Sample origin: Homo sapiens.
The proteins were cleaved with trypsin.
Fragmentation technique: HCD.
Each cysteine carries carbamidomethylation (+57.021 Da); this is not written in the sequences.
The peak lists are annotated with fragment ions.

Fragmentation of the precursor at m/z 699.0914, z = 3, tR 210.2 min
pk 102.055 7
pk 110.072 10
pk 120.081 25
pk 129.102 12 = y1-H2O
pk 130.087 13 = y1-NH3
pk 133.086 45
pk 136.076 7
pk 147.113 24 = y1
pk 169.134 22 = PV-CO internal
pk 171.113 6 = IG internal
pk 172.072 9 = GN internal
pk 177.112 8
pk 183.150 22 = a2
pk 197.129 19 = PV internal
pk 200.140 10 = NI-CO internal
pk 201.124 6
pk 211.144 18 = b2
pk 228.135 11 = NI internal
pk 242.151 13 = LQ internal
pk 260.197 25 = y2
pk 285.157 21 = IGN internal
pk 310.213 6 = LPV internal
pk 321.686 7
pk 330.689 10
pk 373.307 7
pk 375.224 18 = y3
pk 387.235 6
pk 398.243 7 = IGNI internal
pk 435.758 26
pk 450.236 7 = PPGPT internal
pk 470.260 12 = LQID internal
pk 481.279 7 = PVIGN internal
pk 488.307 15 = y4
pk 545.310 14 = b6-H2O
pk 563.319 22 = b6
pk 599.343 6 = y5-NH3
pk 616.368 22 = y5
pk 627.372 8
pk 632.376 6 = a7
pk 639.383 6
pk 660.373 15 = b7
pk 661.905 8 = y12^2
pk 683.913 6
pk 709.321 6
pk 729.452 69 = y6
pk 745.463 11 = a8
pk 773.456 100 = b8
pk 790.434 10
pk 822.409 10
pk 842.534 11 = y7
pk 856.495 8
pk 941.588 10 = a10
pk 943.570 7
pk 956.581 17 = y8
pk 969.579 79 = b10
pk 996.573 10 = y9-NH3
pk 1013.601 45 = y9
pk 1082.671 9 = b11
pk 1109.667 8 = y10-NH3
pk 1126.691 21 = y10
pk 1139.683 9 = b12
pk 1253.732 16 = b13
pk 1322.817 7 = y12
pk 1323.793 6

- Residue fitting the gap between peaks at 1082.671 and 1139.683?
  The gap is 57.012, which matches glycine (G), residue mass 57.021.

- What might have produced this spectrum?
  LPPGPTPLPVIGNILQIDIK, 0.90; or PLPGPTPLPVIGNILQIDIK, 0.10
The peaks leave doubt about the order of one residue pair.

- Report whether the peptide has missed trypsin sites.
  Zero missed sites.

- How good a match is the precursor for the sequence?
  The calculated m/z is 699.0890, so the error is +3.4 ppm.

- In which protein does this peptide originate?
  Cytochrome P450 2C19 (CYP2C19, P33261), residues 29 to 48.

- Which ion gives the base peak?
  m/z 773.456 is assigned as b8, that is, the first 8 residues (LPPGPTPL), charge 1+.